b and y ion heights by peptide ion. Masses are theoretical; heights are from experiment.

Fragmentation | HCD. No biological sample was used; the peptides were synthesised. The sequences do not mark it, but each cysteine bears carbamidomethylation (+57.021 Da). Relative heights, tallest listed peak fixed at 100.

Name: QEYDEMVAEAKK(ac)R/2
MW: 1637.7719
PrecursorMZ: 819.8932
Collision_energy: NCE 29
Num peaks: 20
175.12 12 y_1
258.11 28 b_2
345.22 12 y_2
421.17 10 b_3
473.32 12 y_3
487.78 3 y_8++
544.36 35 y_4
552.30 9 y_9++
609.81 8 y_10++
665.24 8 b_5
673.40 30 y_5
691.34 23 y_11++
744.44 100 y_6
755.86 2 y_12++
796.28 3 b_6
843.50 60 y_7
974.55 40 y_8
1103.59 22 y_9
1218.61 35 y_10
1381.68 29 y_11

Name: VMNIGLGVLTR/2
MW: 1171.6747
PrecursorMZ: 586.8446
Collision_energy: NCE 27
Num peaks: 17
175.12 3 y_1
231.12 18 b_2
276.17 4 y_2
345.16 43 b_3
389.25 6 y_3
458.24 8 b_4
471.79 3 y_9++
488.32 4 y_4
515.26 3 b_5
537.31 3 y_10++
545.34 36 y_5
628.35 3 b_6
658.42 14 y_6
715.45 100 y_7
828.53 20 y_8
942.57 53 y_9
1073.61 5 y_10

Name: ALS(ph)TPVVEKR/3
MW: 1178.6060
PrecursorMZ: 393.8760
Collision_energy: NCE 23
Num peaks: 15
175.12 9 y_1
185.13 48 b_2
266.17 9 y_4++
303.21 19 y_2
315.70 3 y_5++
352.13 7 b_3
364.23 100 y_6++
414.75 38 y_7++
432.26 40 y_3
498.25 75 y_8++
531.32 39 y_4
554.79 2 y_9++
630.39 14 y_5
649.30 4 b_6
727.45 24 y_6

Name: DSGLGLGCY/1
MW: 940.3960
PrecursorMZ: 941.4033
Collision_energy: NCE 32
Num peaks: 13
182.08 5 y_1
203.07 6 b_2
260.09 38 b_3
342.11 92 y_2
373.17 23 b_4
399.13 51 y_3
430.19 100 b_5
512.22 21 y_4
543.28 37 b_6
569.24 28 y_5
600.30 18 b_7
682.32 8 y_6
760.33 9 b_8

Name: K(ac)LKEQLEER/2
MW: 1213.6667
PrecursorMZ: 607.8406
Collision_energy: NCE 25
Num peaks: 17
175.12 25 y_1
284.20 48 b_2
304.16 84 y_2
412.29 9 b_3
433.20 16 y_3
466.25 70 y_7++
522.79 17 y_8++
541.33 25 b_4
546.29 13 y_4
669.39 9 b_5
674.35 33 y_5
782.48 9 b_6
803.39 66 y_6
911.52 50 b_7
931.48 100 y_7
1040.56 15 b_8
1044.57 18 y_8

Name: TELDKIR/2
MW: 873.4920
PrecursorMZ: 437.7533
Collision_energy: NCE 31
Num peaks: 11
175.12 15 y_1
231.10 48 b_2
266.17 2 y_4++
288.20 9 y_2
322.71 14 y_5++
344.18 2 b_3
387.23 7 y_6++
416.30 42 y_3
531.32 57 y_4
644.41 100 y_5
773.45 15 y_6

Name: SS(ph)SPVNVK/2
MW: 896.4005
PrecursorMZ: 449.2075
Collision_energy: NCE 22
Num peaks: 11
147.11 18 y_1
246.18 8 y_2
255.04 21 b_2
278.68 32 y_5++
322.19 8 y_6++
342.07 3 b_3
360.22 12 y_3
459.29 8 y_4
556.35 100 y_5
643.38 40 y_6
810.38 2 y_7

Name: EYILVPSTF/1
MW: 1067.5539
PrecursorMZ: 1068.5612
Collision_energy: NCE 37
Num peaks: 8
166.09 7 y_1
267.13 17 y_2
293.11 100 b_2
354.17 3 y_3
406.20 41 b_3
451.22 12 y_4
519.28 3 b_4
550.29 2 y_5

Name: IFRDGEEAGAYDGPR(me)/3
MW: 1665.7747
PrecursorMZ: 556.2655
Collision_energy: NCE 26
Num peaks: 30
189.13 3 y_1
261.16 3 b_2
286.19 4 y_2
311.15 32 y_5++
343.21 76 y_3
346.67 7 y_6++
359.68 5 b_6++
375.18 7 y_7++
410.70 10 y_8++
417.26 3 b_3
424.20 20 b_7++
458.24 79 y_4
459.72 13 b_8++
488.23 24 b_9++
523.75 9 b_10++
532.29 2 b_4
605.28 7 b_11++
621.30 100 y_5
662.79 3 b_12++
692.34 31 y_6
703.82 10 y_13++
718.35 20 b_6
749.36 74 y_7
777.35 16 y_14++
820.39 18 y_8
847.39 43 b_7
918.43 27 b_8
949.44 2 y_9
975.45 34 b_9
1046.49 41 b_10